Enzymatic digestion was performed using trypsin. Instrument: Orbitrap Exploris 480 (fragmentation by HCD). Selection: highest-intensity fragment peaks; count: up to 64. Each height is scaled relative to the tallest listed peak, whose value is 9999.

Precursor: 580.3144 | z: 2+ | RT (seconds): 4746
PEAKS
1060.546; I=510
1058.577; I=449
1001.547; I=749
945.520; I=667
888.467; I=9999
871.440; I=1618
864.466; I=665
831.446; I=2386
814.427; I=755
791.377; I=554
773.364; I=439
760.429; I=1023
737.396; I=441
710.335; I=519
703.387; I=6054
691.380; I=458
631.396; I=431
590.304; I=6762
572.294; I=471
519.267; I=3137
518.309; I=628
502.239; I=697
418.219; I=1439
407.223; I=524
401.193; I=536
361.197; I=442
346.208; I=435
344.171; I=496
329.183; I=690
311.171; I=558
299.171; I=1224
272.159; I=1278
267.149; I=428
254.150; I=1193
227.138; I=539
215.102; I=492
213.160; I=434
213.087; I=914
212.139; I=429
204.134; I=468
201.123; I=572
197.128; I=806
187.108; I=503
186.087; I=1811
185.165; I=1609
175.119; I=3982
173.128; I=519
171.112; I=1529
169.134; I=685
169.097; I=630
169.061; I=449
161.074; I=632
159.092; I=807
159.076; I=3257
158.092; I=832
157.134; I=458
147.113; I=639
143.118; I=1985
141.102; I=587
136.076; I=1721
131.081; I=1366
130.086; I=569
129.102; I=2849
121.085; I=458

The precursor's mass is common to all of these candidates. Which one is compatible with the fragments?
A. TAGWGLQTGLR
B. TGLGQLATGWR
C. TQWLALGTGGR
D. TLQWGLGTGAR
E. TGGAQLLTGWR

Answer: B

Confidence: 0.99
Matched peaks: 175.12: y1; 361.20: y2; 418.22: y3; 519.27: y4; 590.30: y5; 703.39: y6; 831.45: y7; 888.47: y8; 1001.55: y9; 1058.58: y10; 159.08: b2; 272.16: b3; 329.18: b4; 158.09: y1-NH3; 344.17: y2-NH3; 401.19: y3-NH3; 502.24: y4-NH3; 572.29: y5-H2O; 814.43: y7-NH3; 407.22: y7-H2O^2; 871.44: y8-NH3; 254.15: b3-H2O; 311.17: b4-H2O; 131.08: a2; 143.12: GL-CO internal; 171.11: GL internal; 186.09: GQ internal; 299.17: LGQ internal; 159.09: imm. W